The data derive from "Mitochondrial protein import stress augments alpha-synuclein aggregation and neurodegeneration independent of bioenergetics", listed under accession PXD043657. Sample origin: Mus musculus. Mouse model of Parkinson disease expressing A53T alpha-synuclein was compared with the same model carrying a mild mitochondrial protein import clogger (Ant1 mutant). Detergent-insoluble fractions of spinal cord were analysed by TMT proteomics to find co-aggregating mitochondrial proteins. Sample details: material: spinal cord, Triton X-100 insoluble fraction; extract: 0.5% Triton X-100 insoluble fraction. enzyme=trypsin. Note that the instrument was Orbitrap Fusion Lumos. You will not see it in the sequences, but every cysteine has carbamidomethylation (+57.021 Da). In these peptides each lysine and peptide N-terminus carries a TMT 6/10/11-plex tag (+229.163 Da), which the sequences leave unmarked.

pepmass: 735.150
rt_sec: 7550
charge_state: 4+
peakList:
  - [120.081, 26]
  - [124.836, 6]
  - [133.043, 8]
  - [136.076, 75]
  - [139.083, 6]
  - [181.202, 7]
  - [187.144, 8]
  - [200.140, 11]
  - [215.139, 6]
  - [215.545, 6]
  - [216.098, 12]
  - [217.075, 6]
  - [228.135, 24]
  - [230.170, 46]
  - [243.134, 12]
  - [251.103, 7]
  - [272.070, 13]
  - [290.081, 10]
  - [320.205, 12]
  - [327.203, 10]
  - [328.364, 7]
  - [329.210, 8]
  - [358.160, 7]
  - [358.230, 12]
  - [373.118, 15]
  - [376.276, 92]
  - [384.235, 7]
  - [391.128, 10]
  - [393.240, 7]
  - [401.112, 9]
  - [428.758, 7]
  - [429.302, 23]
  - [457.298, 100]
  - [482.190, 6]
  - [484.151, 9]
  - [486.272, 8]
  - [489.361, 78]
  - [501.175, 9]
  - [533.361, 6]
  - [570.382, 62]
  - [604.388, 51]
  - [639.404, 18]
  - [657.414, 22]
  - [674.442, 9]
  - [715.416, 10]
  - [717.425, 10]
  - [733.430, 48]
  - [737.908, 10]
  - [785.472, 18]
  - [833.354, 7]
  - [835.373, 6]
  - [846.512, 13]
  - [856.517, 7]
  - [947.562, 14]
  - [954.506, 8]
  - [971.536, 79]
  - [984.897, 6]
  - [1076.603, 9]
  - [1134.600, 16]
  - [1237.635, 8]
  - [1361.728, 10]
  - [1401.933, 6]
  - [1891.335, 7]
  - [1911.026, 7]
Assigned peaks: immonium C(cam) 133.043; immonium Y 136.076; int TL-CO 187.144; int LN-CO 200.140; int TL 215.139; int SQ 216.098; int LN 228.135; tag ion 230.170; int LE 243.134; int CE-H2O 272.070; int CE 290.081; int NLV 327.203; int LED 358.160; b2 358.230; int CET-H2O 373.118; y1 376.276; int CET 391.128; a3 429.302; b3 457.298; y2 489.361; b4 570.382; y3 604.388; b5-H2O 639.404; b5 657.414; y4-H2O 715.416; y4 733.430; b6 785.472; y5 846.512; b7 856.517; y6 947.562; b8-NH3 954.506; b8 971.536; y7 1076.603; b9 1134.600; b11 1361.728
Candidates, best first:
1. AGVLSQADYLNLVQCETLEDLK - 99%
Mods: only the fixed ones
Protein: V-type proton ATPase subunit d 1 (Atp6v0d1, P51863)
Location: 25-46
Organism: Mus musculus
Precursor neutral mass: 2936.571 Da